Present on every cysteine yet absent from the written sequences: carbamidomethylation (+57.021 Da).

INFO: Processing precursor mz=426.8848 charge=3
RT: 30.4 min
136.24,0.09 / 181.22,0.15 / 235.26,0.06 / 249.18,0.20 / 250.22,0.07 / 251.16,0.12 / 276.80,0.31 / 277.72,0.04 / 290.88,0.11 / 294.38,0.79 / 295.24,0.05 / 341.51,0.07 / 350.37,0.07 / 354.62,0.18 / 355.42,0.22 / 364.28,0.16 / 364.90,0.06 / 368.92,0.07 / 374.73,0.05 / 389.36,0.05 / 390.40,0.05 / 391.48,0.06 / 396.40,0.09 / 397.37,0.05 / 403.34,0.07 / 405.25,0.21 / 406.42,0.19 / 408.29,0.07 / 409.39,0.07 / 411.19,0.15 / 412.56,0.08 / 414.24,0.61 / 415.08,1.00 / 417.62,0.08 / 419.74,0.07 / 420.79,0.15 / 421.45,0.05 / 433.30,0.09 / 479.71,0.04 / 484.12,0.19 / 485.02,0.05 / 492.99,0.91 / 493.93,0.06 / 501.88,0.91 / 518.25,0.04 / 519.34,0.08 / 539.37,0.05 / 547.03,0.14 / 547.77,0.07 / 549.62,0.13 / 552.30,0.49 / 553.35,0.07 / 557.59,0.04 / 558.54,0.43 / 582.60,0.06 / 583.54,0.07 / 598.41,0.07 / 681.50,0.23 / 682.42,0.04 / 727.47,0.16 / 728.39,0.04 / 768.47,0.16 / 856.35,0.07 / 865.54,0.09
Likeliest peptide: YIHPSEEELR[Label:13C(6)]
Conf.: confident, 99%
Mods: a heavy SILAC label on R10; Error: -1.7 ppm; Intensity explained: 64%; Bonds covered: 9 of 9; Protein match: Transmembrane protein 161A (Tmem161a, Q8VCA6); Location: 40-49; Taxon: Mus musculus; Neutral mass: 1277.633 Da; Stretches of unproven order: none
Annotated peaks: 136.24 Y immonium; 181.22 y1; 249.18 a2; 276.80 y4²⁺; 290.88 b5-H2O²⁺; 294.38 y2; 341.51 y5²⁺; 355.42 b6-H2O²⁺; 364.28 b6²⁺; 396.40 b3-H2O; 405.25 y3-H2O; 414.24 b3; 433.30 y7²⁺; 492.99 y8-H2O²⁺ or b8²⁺; 501.88 y8²⁺; 549.62 y9-H2O²⁺ or b9²⁺; 552.30 y4; 553.35 y4 iso1; 558.54 y9²⁺; 598.41 b5; 681.50 y5; 682.42 y5 iso1; 727.47 b6; 728.39 b6 iso1; 768.47 y6; 856.35 b7; 865.54 y7

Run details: Species of origin: Mus musculus. The sample: strain: TtT/GF; material: cultured cells; silac mix: vehicle (light) and TGFβ (heavy); fraction: fraction 5. Digestion: trypsin. MS/MS acquired on LTQ Orbitrap. Fragment tolerance: 0.5 m/z.